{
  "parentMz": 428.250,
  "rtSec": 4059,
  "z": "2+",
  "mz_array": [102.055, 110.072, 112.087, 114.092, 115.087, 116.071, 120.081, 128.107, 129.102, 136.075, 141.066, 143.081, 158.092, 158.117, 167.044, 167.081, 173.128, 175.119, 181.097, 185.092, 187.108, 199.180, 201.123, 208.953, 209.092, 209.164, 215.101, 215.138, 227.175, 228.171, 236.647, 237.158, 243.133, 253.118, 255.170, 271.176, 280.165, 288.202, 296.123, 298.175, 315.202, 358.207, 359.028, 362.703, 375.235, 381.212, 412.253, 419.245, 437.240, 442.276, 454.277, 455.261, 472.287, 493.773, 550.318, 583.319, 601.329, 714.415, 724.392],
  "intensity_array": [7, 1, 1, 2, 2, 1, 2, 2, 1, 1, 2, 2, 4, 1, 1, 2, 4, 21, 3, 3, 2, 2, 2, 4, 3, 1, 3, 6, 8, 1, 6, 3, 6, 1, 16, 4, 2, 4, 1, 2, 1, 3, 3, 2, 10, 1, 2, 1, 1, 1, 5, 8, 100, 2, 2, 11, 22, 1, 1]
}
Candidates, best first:
#1 (fo)-ILESLPR, 60%
#2 (fo)-ILESPLR, 25%
Measured neutral mass: 854.485 Da
Assigned peaks for the leading candidate: 102.055: E immonium; 112.087: R-NH3 immonium; 114.092: a1; 158.092: y1-NH3; 173.128: internal-SL-CO; 175.119: y1; 201.123: internal-SL; 215.138: internal-LE-CO; 227.175: a2; 236.647: y4++; 237.158: b2-H2O; 243.133: internal-LE; 255.170: b2; 280.165: internal-SLP-H2O; 298.175: internal-SLP; 419.245: precursor-H2O++; 454.277: y4-H2O; 455.261: y4-NH3; 472.287: y4; 583.319: y5-H2O; 601.329: y5; 714.415: y6

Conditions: The sample was prepared from Drosophila melanogaster. The enzyme used for digestion was trypsin. The peptide ions were fragmented by HCD; the mass spectrometer was Q Exactive.